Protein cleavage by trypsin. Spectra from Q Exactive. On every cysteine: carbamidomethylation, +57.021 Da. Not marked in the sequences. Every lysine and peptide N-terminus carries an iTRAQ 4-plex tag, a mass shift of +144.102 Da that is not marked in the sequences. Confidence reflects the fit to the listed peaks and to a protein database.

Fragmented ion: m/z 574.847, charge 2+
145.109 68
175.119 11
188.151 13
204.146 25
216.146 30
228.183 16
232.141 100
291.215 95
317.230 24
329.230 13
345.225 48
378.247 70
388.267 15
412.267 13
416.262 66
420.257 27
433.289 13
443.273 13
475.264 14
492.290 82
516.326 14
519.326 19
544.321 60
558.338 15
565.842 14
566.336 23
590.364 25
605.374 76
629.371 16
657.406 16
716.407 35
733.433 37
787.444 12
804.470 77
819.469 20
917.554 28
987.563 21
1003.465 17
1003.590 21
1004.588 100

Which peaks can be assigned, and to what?
291.215 y1+ +K, 378.247 y2+ +S, 492.290 y3+ +N, 605.374 y4+ +L, 733.433 y5+ +Q, 804.470 y6+ +A, 917.554 y7+ +I, 232.141 b1+ +S, 345.225 b2+ +I, 416.262 b3+ +A, 544.321 b4+ +Q, 657.406 b5+ +L, 475.264 y3-NH3+, 716.407 y5-NH3+, 787.444 y6-NH3+, 204.146 a1+, 317.230 a2+, 388.267 a3+, 516.326 a4+, 565.842 p-H2O++, 566.336 p-NH3++, 145.109 whole tag

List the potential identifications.
SIAQLNSK
Estimated confidence: almost certain, 99%
Next best: none in contention